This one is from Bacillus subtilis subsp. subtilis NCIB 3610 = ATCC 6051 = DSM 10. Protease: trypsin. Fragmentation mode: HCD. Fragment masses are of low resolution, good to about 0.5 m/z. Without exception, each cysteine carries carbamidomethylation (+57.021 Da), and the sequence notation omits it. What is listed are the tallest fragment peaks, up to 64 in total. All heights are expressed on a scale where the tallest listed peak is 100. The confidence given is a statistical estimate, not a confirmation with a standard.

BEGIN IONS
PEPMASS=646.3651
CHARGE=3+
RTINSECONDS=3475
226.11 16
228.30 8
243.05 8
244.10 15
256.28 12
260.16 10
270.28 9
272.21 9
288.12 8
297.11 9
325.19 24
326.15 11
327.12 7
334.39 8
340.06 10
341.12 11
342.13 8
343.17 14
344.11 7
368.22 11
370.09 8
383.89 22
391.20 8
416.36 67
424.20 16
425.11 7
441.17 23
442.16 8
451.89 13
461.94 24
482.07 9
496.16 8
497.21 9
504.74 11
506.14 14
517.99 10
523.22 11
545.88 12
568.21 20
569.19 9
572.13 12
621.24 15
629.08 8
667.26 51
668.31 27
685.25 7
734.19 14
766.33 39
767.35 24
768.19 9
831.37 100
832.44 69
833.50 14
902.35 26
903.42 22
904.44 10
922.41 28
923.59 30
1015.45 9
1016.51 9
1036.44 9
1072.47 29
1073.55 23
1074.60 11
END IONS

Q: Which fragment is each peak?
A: 260.16 -> y2 +LK | 391.20 -> y3 +M | 506.14 -> y4 +D | 621.24 -> y5 +D | 734.19 -> y6 +L | 831.37 -> y7 +P | 416.36 -> y7²⁺ | 902.35 -> y8 +A | 451.89 -> y8²⁺ | 1015.45 -> y9 +L | 1072.47 -> y10 +G | 685.25 -> y13²⁺ +VVV | 244.10 -> b2 +DK | 343.17 -> b3 +V | 256.28 -> b5²⁺ +PA | 568.21 -> b6 +G | 667.26 -> b7 +V | 334.39 -> b7²⁺ | 766.33 -> b8 +V | 383.89 -> b8²⁺ | 922.41 -> b10 +VG | 461.94 -> b10²⁺ | 243.05 -> y2-NH3 | 424.20 -> b9-H2O²⁺ | 569.19 -> b6+i | 668.31 -> b7+i | 767.35 -> b8+i | 832.44 -> y7+i | 1073.55 -> y10+i

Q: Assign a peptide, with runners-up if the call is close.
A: DKVPAGVVVGLAPLDDMLK
Chance of being right: 0.99
Close rivals: none in contention